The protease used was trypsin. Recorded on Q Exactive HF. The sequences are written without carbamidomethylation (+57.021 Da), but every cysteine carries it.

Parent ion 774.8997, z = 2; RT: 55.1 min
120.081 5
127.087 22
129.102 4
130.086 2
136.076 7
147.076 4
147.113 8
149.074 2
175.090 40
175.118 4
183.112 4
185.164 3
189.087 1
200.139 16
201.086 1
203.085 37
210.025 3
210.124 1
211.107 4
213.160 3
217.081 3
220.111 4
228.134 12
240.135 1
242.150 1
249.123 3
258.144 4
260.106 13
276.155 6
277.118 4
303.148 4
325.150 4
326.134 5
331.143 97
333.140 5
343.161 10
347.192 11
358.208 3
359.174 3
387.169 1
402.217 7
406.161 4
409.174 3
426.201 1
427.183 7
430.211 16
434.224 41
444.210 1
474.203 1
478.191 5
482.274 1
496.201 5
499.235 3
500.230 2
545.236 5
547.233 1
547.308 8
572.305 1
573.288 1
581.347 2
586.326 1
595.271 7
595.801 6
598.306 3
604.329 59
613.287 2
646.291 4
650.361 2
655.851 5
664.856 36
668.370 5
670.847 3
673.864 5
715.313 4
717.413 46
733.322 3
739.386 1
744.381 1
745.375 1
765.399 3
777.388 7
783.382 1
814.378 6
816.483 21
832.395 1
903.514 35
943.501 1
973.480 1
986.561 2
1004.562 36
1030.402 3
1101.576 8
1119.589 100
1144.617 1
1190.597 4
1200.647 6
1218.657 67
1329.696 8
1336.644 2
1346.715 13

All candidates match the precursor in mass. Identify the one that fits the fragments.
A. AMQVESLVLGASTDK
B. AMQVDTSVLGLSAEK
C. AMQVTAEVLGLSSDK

B, peptide AMQVDTSVLGLSAEK.

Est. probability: 0.99
Explained peaks: [(129.102, "y1-H2O+"), (130.086, "y1-NH3+"), (147.113, "y1+"), (175.090, "a2+"), (185.164, "internal VL-CO"), (189.087, "internal TS"), (200.139, "internal QV-CO"), (201.086, "internal AE"), (203.085, "b2+"), (213.160, "internal VL"), (217.081, "internal DT"), (228.134, "internal QV"), (258.144, "y2-H2O+"), (260.106, "internal MQ"), (276.155, "y2+"), (303.148, "a3+"), (331.143, "b3+"), (343.161, "internal QVD"), (347.192, "y3+"), (359.174, "internal MQV"), (402.217, "a4+"), (430.211, "b4+"), (434.224, "y4+"), (444.210, "internal QVDT"), (474.203, "internal MQVD"), (545.236, "b5+"), (547.308, "y5+"), (604.329, "y6+"), (646.291, "b6+"), (664.856, "y13-H2O++"), (673.864, "y13++"), (715.313, "b7-H2O+"), (717.413, "y7+"), (733.322, "b7+"), (739.386, "y14++"), (814.378, "b8-H2O+"), (816.483, "y8+"), (832.395, "b8+"), (903.514, "y9+"), (986.561, "y10-H2O+"), (1004.562, "y10+"), (1101.576, "y11-H2O+"), (1119.589, "y11+"), (1200.647, "y12-H2O+"), (1218.657, "y12+"), (1329.696, "y13-NH3+"), (1346.715, "y13+")]